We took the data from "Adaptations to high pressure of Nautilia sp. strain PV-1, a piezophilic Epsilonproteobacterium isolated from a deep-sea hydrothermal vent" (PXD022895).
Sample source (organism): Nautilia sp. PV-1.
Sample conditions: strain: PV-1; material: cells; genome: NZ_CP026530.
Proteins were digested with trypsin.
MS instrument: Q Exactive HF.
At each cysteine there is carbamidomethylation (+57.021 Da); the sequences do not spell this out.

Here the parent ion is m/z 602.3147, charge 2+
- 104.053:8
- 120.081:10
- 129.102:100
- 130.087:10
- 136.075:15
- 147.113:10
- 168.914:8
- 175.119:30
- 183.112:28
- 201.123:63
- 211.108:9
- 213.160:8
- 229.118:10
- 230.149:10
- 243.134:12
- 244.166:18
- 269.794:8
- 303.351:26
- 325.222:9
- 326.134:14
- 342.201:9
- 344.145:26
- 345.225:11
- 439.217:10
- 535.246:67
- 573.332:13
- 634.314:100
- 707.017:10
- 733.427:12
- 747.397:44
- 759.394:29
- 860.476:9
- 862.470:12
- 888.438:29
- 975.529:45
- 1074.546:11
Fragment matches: 634.314 -> y6, 535.246 -> y5, 201.123 -> a2, 747.397 -> y7, 175.119 -> y1, 344.145 -> b3, 326.134 -> b3-H2O, 229.118 -> b2, 439.217 -> b4-H2O, 211.108 -> b2-H2O, 860.476 -> y8, 342.201 -> DLL internal, 213.160 -> LV internal
Putative peptide: EVDLLVSSGER
Probability correct: 99%
Runners-up: n/a
Calculated mass: 1202.6143 Da
Error: +0.5 ppm
Bond coverage: 6 of 10
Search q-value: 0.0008
Precursor neutral mass: 1202.615 Da